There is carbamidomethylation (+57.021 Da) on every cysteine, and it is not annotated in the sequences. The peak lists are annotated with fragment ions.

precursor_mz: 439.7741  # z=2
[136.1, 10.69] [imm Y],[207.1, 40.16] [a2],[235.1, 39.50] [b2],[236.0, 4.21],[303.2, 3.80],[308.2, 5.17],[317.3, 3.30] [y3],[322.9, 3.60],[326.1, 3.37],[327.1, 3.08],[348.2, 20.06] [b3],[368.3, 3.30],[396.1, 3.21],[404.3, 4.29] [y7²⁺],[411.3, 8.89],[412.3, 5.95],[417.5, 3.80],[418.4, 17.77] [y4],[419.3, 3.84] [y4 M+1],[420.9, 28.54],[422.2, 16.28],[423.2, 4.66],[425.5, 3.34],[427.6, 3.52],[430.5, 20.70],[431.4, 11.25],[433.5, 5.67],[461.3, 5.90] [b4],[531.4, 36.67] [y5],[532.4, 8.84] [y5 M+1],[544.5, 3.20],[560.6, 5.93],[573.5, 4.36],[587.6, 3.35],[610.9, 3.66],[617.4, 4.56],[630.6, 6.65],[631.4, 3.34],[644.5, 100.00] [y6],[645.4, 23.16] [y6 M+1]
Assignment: AYLITLGK
Reliability: 50%
Other candidates: AYLLTLGK (prob. 50%)

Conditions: Conditions of this sample: run type: standard; material: synthetic tryptic peptide pool. Tandem mass spectra were obtained on Orbitrap Fusion ETD by means of CID fragmentation. Fragments were measured at unit resolution, so match them within 0.5 m/z. Origin: chemical peptide synthesis.